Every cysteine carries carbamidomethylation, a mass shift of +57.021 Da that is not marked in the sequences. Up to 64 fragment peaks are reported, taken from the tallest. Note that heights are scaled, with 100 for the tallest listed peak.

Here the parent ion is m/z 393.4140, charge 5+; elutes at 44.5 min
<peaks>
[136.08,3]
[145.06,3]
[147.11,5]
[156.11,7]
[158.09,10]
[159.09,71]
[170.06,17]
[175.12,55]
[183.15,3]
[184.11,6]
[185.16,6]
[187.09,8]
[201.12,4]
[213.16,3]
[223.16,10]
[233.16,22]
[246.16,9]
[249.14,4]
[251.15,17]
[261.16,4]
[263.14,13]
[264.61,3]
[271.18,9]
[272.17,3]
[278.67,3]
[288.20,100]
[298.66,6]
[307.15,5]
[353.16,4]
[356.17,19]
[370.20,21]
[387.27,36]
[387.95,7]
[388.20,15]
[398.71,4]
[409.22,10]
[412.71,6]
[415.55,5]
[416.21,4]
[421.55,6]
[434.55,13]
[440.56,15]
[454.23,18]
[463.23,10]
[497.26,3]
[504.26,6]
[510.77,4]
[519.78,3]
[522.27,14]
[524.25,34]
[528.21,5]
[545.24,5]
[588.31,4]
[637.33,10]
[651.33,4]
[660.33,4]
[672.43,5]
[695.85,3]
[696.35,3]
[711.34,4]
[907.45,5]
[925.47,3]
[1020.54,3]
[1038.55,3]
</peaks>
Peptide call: HLHHADITIHSGAWVLR (very strong, 99%)
Elemental formula: C89H135N29O22
Monoisotopic mass: 1962.0336 Da
Error: -0.0 ppm
Matched intensity: 68%
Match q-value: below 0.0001
From protein: Ribosome hibernation promoting factor (yfiA, Q1DDE8)
Species: Myxococcus xanthus
Neutral mass: 1962.034 Da
Stretches of unproven order: H1-L2
Annotated peaks: 175.12: y1, 288.20: y2, 387.27: y3, 251.15: b2, 388.20: b3, 263.14: b4++, 298.66: b5++, 711.34: b6, 356.17: b6++, 412.71: b7++, 925.47: b8, 463.23: b8++, 1038.55: b9, 519.78: b9++, 588.31: b10++, 421.55: b11+++, 660.33: b12++, 440.56: b12+++, 695.85: b13++, 158.09: y1-NH3, 271.18: y2-NH3, 278.67: y4-NH3++, 370.20: b3-H2O, 907.45: b8-H2O, 454.23: b8-H2O++, 1020.54: b9-H2O, 510.77: b9-H2O++, 651.33: b12-H2O++, 223.16: a2, 145.06: SG internal, 185.16: VL-CO internal, 213.16: VL internal, 353.16: HSGA internal, 159.09: immonium W, 696.35: b13++ iso1

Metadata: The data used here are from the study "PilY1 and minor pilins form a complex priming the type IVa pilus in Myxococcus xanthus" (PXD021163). Sample organism: Myxococcus xanthus DK 1622. Conditions of this sample: strain: DK1622 derivative. Proteins were cut into peptides with trypsin. Source instrument: Q Exactive.